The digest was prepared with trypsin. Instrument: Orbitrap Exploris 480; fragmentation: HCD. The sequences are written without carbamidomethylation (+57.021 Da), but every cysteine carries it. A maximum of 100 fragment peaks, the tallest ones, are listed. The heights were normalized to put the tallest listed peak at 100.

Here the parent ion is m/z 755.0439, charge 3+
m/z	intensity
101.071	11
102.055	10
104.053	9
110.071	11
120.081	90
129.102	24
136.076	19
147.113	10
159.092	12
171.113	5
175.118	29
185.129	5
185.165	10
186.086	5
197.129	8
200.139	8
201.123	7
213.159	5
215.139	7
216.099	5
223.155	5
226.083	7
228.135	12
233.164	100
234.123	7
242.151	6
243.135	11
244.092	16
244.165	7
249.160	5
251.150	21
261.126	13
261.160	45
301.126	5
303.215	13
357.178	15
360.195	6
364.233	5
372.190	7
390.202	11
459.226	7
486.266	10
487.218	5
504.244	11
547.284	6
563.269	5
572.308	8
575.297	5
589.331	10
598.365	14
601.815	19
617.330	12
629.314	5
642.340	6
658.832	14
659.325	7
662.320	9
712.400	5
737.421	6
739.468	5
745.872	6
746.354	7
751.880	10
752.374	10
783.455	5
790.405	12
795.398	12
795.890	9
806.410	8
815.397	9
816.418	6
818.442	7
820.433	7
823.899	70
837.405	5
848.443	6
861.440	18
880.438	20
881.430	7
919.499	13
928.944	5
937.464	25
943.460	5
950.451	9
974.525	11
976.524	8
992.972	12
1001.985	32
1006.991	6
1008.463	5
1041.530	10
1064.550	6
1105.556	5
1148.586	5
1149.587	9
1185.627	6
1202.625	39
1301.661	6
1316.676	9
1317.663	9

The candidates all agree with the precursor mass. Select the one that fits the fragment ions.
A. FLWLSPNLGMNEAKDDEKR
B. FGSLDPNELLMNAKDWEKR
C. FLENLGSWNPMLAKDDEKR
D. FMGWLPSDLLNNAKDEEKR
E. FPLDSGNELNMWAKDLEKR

Answer: C
Ion matches (b and y): 8 for A, 2 for B, 22 for C, 2 for D and 2 for E.

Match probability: 99%
Fragment annotation: y1 175.118, y2 303.215, y4 547.284, y5 662.320, y6 790.405, y7 861.440, y8 974.525, y9 1105.556, y10 1202.625, y10²⁺ 601.815, y11 1316.676, y11²⁺ 658.832, y12²⁺ 751.880, y13²⁺ 795.398, y14²⁺ 823.899, y15²⁺ 880.438, y16²⁺ 937.464, y17²⁺ 1001.985, b2 261.160, b3 390.202, b4 504.244, b5 617.330, y14-NH3²⁺ 815.397, y16-NH3²⁺ 928.944, y17-H2O²⁺ 992.972, b3-H2O 372.190, b4-NH3 487.218, a2 233.164, a5 589.331, int. LG 171.113, int. LA 185.129, int. AK 200.139, int. LE-CO 215.139, int. EN-CO 216.099, int. EN-H2O 226.083, int. NL 228.135, int. LE 243.135, int. EN 244.092, int. LEN 357.178, immonium E 102.055, immonium M 104.053, immonium F 120.081, immonium W 159.092